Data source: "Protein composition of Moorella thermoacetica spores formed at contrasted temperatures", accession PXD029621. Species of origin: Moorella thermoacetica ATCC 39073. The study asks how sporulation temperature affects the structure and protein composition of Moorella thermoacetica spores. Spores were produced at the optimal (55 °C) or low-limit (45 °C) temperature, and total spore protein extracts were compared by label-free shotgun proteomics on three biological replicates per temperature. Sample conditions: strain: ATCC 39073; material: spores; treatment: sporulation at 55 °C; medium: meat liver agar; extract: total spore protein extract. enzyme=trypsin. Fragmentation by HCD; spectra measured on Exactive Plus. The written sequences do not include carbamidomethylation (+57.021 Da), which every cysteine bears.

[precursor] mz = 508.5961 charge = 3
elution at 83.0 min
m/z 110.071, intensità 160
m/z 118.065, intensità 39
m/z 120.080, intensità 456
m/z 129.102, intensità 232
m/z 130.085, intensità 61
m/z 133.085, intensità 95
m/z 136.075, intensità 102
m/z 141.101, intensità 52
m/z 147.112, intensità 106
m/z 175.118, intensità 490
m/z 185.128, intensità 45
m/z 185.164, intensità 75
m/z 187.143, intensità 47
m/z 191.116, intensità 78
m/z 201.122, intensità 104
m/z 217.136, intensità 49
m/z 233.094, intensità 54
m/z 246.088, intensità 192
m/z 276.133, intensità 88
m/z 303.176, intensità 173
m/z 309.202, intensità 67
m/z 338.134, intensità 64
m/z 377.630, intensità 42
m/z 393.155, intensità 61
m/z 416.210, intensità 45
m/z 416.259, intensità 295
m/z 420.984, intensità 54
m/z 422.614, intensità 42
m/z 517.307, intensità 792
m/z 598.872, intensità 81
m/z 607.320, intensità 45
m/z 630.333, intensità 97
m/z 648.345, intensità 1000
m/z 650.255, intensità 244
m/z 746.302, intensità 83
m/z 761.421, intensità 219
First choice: MNFQELIMTLQR - 0.99
Modified residues: none | Molecular formula: C66H110N18O19S2 | Mass error: +1.9 ppm | Share of listed intensity explained: 70% | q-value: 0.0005 | Neutral mass: 1522.766 Da | Residues whose order the peaks leave open: M1-N2, Q4-E5
Annotated peaks: 175.118 (y(1)+ +R), 303.176 (y(2)+ +Q), 416.259 (y(3)+ +L), 517.307 (y(4)+ +T), 648.345 (y(5)+ +M), 761.421 (y(6)+ +I), 246.088 (b(2)+ +MN), 393.155 (b(3)+ +F), 650.255 (b(5)+ +QE), 630.333 (y(5)-H2O+), 233.094 (internal MT), 276.133 (internal FQ), 120.080 (immonium F)